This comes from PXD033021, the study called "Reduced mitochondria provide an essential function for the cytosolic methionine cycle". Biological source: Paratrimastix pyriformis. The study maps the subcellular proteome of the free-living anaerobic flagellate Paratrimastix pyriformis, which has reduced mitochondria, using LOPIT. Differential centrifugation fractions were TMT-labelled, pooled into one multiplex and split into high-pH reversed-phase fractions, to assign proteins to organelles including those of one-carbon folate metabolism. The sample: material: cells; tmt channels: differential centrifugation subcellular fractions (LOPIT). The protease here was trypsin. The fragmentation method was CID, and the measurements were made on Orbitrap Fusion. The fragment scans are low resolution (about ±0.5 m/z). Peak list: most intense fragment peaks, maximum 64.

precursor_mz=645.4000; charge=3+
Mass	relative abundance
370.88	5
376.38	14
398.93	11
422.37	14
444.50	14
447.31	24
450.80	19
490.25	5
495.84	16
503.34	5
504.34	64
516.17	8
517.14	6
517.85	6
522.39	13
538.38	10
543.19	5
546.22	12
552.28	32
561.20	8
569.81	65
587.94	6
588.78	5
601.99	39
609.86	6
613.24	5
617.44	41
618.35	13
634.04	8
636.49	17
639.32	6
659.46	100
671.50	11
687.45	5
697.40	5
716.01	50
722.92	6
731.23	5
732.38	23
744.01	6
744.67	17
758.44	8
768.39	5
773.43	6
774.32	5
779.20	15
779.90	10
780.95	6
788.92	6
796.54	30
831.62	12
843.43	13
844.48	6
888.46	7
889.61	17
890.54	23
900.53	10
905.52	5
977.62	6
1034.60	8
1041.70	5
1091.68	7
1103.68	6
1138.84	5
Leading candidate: (tmt)-DRVPVPPLVDLGAK(tmt)
Confidence: 0.99
PTMs: a TMT 6/10/11-plex tag on the N-terminus and a TMT 6/10/11-plex tag on K14
Molecular formula: C83[13C]8H154N20[15N]2O23
Calculated mass: 1933.1766 Da
Precursor error: +0.8 ppm
Intensity explained: 61%
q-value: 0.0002
Organism: Paratrimastix pyriformis
Measured neutral mass: 1933.178 Da
Stretches of unproven order: D1-P4
Peak identities: 376.38 y1, 398.93 b5 2+, 447.31 y2, 495.84 b7 2+, 504.34 y3, 552.28 b8 2+, 569.81 y9 2+, 601.99 b9 2+, 617.44 y4, 618.35 y4 isotope, 659.46 b10 2+, 697.40 b4, 716.01 b11 2+, 732.38 y5, 744.67 b12 2+, 779.90 b13 2+, 796.54 b5, 831.62 y6, 1041.70 y8, 1103.68 b8, 1138.84 y9